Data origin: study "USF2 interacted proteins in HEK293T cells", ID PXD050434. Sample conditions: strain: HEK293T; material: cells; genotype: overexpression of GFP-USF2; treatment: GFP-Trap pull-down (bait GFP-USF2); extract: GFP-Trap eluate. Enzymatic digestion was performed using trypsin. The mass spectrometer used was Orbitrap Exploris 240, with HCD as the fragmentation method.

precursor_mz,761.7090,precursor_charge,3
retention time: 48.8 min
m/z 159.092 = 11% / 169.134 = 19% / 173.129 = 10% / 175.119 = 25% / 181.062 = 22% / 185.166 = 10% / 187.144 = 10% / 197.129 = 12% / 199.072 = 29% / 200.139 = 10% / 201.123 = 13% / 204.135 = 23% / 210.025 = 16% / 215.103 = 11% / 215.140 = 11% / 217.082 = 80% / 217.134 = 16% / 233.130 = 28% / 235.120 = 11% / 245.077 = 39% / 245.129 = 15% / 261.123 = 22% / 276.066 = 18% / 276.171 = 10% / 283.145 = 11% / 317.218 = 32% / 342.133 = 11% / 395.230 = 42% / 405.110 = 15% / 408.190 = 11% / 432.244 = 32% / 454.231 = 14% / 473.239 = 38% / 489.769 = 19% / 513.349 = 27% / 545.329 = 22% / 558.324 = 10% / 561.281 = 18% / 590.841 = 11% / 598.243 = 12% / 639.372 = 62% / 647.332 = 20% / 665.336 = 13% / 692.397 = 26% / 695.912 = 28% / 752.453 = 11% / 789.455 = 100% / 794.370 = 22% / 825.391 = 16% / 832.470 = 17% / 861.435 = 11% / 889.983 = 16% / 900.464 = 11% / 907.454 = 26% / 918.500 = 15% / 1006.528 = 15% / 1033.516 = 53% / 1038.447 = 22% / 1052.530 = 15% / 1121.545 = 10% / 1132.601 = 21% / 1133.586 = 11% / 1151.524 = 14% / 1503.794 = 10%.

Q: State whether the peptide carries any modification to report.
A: None to report.

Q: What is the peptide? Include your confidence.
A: DEPYFKEELVDEPFLDLGK
Chance of being right: 99%
Other contenders: none

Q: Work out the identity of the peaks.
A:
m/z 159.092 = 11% ? / 169.134 = 19% ? / 173.129 = 10% ? / 175.119 = 25% ? / 181.062 = 22% ? / 185.166 = 10% ? / 187.144 = 10% ? / 197.129 = 12% ? / 199.072 = 29% ? / 200.139 = 10% ? / 201.123 = 13% ? / 204.135 = 23% y2 / 210.025 = 16% ? / 215.103 = 11% ? / 215.140 = 11% ? / 217.082 = 80% a2 / 217.134 = 16% ? / 233.130 = 28% ? / 235.120 = 11% ? / 245.077 = 39% b2 / 245.129 = 15% ? / 261.123 = 22% ? / 276.066 = 18% ? / 276.171 = 10% ? / 283.145 = 11% ? / 317.218 = 32% y3 / 342.133 = 11% b3 / 395.230 = 42% y7(2+) / 405.110 = 15% ? / 408.190 = 11% int. PYF / 432.244 = 32% y4 / 454.231 = 14% ? / 473.239 = 38% int. PFLD / 489.769 = 19% ? / 513.349 = 27% ? / 545.329 = 22% y5 / 558.324 = 10% ? / 561.281 = 18% ? / 590.841 = 11% ? / 598.243 = 12% ? / 639.372 = 62% ? / 647.332 = 20% ? / 665.336 = 13% ? / 692.397 = 26% y6 / 695.912 = 28% ? / 752.453 = 11% ? / 789.455 = 100% y7 / 794.370 = 22% int. PYFKEE / 825.391 = 16% ? / 832.470 = 17% ? / 861.435 = 11% ? / 889.983 = 16% ? / 900.464 = 11% ? / 907.454 = 26% ? / 918.500 = 15% y8 / 1006.528 = 15% ? / 1033.516 = 53% y9 / 1038.447 = 22% b8 / 1052.530 = 15% ? / 1121.545 = 10% ? / 1132.601 = 21% y10 / 1133.586 = 11% ? / 1151.524 = 14% b9 / 1503.794 = 10% ?.

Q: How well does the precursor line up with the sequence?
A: Expected m/z 761.7071; deviation +2.5 ppm.

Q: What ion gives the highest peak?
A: The signal at m/z 789.455 is annotated y7: the last 7 residues (PFLDLGK), charge 1+.

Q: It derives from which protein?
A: InaD-like protein (PATJ, Q8NI35), residues 817 to 835.

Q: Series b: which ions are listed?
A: b2, b3, b8 and b9.